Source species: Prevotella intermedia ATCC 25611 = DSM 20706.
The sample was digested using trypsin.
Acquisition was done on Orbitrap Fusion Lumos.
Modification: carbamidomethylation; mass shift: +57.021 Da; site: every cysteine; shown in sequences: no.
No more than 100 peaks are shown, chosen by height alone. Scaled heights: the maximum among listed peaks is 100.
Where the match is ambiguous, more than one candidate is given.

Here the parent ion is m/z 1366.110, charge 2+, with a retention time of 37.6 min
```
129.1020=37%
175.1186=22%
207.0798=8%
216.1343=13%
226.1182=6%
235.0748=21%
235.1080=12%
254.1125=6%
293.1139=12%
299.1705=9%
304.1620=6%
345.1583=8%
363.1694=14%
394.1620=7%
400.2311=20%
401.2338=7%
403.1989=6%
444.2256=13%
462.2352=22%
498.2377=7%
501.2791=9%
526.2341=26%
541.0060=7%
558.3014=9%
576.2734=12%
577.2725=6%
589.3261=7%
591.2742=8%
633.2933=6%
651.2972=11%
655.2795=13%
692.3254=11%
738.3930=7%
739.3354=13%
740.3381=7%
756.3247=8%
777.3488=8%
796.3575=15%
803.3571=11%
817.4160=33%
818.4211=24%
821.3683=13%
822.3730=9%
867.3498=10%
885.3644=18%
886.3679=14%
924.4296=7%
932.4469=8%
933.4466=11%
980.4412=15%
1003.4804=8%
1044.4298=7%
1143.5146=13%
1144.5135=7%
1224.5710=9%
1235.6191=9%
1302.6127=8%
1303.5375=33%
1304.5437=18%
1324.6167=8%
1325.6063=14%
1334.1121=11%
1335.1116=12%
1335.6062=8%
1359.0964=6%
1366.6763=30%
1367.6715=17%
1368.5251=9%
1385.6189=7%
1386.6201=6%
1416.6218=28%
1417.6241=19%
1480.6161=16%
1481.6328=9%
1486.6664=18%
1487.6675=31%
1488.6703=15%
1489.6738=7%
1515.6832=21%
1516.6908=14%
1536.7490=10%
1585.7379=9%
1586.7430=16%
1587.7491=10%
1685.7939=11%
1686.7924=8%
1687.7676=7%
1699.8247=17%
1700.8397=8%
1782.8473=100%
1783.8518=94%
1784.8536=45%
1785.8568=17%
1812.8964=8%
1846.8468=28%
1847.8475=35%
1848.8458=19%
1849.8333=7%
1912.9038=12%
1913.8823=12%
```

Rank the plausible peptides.
1. M[Oxidation]SKYETEPGLVICYGTM[Oxidation]YGNTER: 99%

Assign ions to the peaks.
175.1186 y1; 304.1620 y2; 576.2734 y5; 739.3354 y6; 1480.6161 y12; 1846.8468 y16; 235.0748 b2; 363.1694 b3; 526.2341 b4; 655.2795 b5; 756.3247 b6; 885.3644 b7; 1687.7676 b14; 822.3730 y7-CH4SO; 980.4412 y9-CH4SO; 1303.5375 y11-CH4SO; 1416.6218 y12-CH4SO; 1515.6832 y13-CH4SO; 1685.7939 y15-CH4SO; 1782.8473 y16-CH4SO; 299.1705 b3-CH4SO; 345.1583 b3-H2O; 462.2352 b4-CH4SO; 591.2742 b5-CH4SO; 692.3254 b6-CH4SO; 821.3683 b7-CH4SO; 867.3498 b7-H2O; 207.0798 a2; 498.2377 a4; 1334.1121 p-CH4SO^2; 394.1620 YET internal; 577.2725 y5 iso1; 740.3381 y6 iso1; 886.3679 b7 iso1; 1304.5437 y11-CH4SO iso1; 1417.6241 y12-CH4SO iso1; 1516.6908 y13-CH4SO iso1; 1686.7924 y15-CH4SO iso1; 1783.8518 y16-CH4SO iso1; 1784.8536 y16-CH4SO iso2; 1785.8568 y16-CH4SO iso3; 1847.8475 y16 iso1; 1848.8458 y16 iso2